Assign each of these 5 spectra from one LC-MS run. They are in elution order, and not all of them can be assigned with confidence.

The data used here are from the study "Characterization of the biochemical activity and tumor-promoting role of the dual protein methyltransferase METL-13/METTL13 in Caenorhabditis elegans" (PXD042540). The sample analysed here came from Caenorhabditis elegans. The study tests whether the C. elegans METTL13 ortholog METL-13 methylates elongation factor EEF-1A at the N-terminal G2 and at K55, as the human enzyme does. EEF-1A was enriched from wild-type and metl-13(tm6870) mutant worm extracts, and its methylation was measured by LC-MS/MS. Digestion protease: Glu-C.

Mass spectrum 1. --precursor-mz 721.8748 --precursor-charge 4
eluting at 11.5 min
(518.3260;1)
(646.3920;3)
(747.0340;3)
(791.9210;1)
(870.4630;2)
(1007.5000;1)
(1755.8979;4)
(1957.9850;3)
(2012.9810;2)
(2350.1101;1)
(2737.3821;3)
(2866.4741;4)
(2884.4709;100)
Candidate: LYKLQPGAGGGSSSAPAKEEPKSAPAKEE - 0.60
Fragment annotation: precursor (2884.4709); y17 (1755.8979); y24+++ (747.0340); b28 (2737.3821); b5 (646.3920); b4 (518.3260); y25-NH3 (2350.1101); y21++ (1007.5000)

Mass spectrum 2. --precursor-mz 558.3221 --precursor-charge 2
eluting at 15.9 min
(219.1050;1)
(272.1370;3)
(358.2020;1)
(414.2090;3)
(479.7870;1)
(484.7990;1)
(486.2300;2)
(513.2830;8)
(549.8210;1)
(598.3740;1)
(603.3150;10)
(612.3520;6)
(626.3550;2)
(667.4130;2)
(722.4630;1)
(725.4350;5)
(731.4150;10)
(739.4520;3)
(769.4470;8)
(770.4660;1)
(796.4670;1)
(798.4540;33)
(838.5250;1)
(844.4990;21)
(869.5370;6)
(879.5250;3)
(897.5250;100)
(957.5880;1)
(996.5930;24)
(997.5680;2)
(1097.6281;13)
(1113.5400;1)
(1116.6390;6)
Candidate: TGIIKPGMVVT - 0.99
Fragment annotation: b9 (897.5250); b8 (798.4540); b10 (996.5930); y8 (844.4990); y7 (731.4150); y6 (603.3150); b9-H2O (879.5250); b7 (667.4130); y10-NH3 (997.5680); precursor-NH3++ (549.8210); a8 (770.4660); y9 (957.5880)

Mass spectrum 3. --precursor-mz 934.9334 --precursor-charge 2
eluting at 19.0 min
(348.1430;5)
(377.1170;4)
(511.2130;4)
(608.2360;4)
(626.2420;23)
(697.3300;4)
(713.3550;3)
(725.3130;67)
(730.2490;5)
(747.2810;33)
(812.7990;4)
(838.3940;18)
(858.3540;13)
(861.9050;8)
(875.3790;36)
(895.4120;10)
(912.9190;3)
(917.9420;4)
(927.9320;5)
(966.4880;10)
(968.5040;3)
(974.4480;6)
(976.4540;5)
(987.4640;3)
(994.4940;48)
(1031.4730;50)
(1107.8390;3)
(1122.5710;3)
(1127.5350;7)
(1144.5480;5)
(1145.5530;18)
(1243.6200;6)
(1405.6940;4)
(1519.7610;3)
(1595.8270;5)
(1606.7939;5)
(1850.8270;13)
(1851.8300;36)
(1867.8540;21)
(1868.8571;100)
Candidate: (+26)-TGYYDVLGVKPDASDNE - 0.80
Fragment annotation: precursor (1868.8571); b6 (725.3130); y10 (1031.4730); b9 (994.4940); y8 (875.3790); y7 (747.2810); b5 (626.2420); b7 (838.3940); y8-NH3 (858.3540); b8 (895.4120); a9 (966.4880); y11-NH3 (1127.5350); y9 (974.4480); y12 (1243.6200); y7-NH3 (730.2490); y11 (1144.5480); b5-H2O (608.2360); b13 (1405.6940); b4 (511.2130); b10 (1122.5710)

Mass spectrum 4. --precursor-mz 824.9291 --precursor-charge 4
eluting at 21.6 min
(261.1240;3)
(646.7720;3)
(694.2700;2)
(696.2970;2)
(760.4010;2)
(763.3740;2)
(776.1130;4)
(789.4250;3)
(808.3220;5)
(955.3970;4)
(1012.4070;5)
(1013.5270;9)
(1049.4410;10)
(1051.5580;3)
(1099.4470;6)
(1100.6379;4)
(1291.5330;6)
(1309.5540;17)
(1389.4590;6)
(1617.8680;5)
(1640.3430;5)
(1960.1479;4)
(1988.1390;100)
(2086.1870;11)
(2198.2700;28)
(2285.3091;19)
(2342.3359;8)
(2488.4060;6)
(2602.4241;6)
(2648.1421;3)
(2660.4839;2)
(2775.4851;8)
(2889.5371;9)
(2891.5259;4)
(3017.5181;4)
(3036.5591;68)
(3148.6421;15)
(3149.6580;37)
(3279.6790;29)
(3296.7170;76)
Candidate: (ac)-VSGFIKKIGYNPKAVPFVPISGFNGDNM(ox)LE - 0.35
Fragment annotation: b18 (1988.1390); precursor (3296.7170); b28 (3036.5591); b29 (3149.6580); b20 (2198.2700); b21 (2285.3091); y12 (1309.5540); b27 (2889.5371); b22 (2342.3359); b26 (2775.4851); y10 (1099.4470); y7 (808.3220); y9 (1012.4070); y8 (955.3970); a18 (1960.1479); b25 (2660.4839); y6 (694.2700)

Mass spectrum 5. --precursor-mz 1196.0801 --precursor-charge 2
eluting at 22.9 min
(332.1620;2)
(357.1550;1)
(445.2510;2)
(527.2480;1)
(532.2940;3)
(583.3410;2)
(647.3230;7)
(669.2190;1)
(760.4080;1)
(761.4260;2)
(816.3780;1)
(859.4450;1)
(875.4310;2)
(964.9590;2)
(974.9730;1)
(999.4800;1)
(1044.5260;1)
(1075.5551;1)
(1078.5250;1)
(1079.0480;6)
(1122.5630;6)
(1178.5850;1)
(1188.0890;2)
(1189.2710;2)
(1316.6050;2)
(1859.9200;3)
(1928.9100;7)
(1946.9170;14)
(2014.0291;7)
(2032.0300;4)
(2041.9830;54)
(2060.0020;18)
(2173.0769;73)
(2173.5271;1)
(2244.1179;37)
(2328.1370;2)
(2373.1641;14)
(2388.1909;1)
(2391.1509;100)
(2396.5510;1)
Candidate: (ac)-TNVILSM(ox)DNNRSLDLDSIIAE - 0.70
Fragment annotation: b19 (2173.0769); b18-H2O (2041.9830); b20 (2244.1179); b18 (2060.0020); b17 (1946.9170); y6 (647.3230); b17-H2O (1928.9100); b20++ (1122.5630); y5 (532.2940); b5 (583.3410); b17-H2O++ (964.9590); y8 (875.4310); b11 (1316.6050); b19-NH3++ (1078.5250); y10 (1075.5551); y7 (760.4080); b14++ (816.3780)